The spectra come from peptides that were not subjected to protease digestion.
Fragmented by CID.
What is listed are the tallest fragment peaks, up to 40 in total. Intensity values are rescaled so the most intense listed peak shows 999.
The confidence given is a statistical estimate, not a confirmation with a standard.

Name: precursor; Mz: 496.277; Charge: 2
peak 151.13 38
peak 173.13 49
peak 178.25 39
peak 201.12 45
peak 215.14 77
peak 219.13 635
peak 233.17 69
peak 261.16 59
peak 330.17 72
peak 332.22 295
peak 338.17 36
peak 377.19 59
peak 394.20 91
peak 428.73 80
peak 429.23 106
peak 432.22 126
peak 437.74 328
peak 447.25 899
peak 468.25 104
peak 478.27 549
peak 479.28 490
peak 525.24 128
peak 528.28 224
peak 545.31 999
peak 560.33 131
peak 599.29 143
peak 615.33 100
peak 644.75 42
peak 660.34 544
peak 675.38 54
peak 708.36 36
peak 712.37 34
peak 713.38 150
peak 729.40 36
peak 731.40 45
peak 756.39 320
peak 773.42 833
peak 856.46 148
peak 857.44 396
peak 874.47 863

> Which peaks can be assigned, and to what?
y2 at 219.13, y3 at 332.22, y4 at 447.25, y5 at 560.33, y7 at 731.40, b2 at 261.16, b4 at 432.22, b5 at 545.31, b6 at 660.34, b7 at 773.42, b8 at 874.47, y2-H2O at 201.12, y4-H2O at 429.23, y7-H2O at 713.38, b5-NH3 at 528.28, b7-NH3 at 756.39, b8-H2O at 856.46, b8-NH3 at 857.44, a2 at 233.17, internal IT at 215.14, internal DIT at 330.17

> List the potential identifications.
FLGNLDITV
Chance of being right: 0.99

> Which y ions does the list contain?
y2, y3, y4, y5 and y7.

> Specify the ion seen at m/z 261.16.
Identity of m/z 261.16: b2 - the first 2 residues (FL), charge 1+.

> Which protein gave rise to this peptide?
RNA-binding protein 15 (RBM15, Q96T37), residues 377 to 385.